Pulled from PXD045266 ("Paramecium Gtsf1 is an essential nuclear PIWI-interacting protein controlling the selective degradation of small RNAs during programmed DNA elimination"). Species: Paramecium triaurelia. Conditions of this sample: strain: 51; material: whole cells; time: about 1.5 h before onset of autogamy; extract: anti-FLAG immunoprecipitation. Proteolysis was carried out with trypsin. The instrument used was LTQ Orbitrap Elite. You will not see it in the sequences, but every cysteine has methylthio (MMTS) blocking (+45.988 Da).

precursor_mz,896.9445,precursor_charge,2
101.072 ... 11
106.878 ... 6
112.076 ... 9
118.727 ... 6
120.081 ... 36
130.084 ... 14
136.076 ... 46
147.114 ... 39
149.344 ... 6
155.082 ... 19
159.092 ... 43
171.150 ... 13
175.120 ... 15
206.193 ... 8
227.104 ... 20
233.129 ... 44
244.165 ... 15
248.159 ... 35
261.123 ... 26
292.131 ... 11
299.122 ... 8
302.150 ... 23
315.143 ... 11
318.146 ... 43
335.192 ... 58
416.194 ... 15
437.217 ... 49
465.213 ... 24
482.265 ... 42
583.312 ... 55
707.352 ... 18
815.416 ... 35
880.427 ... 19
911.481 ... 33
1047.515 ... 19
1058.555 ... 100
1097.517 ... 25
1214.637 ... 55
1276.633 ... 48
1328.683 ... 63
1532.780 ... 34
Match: YPGFNGVFSQITFSTK
Match probability: 90%
PTMs: none | Formula: C85H121N19O24 | Mass error: -4.9 ppm | Share of listed intensity explained: 77% | Neutral mass: 1791.874 Da
Fragment assignments: 101.07 imm Q, 120.08 imm F, 130.08 y1-NH3, 136.08 imm Y, 147.11 y1, 155.08 internal-PG, 233.13 a2, 248.16 y2, 261.12 b2, 302.15 internal-PGF, 318.15 b3, 335.19 y3, 416.19 internal-PGFN, 437.22 a4, 465.21 b4, 482.27 y4, 583.31 y5, 815.42 y15++, 911.48 y8, 1058.56 y9, 1097.52 b10, 1214.64 y11, 1328.68 y12, 1532.78 y14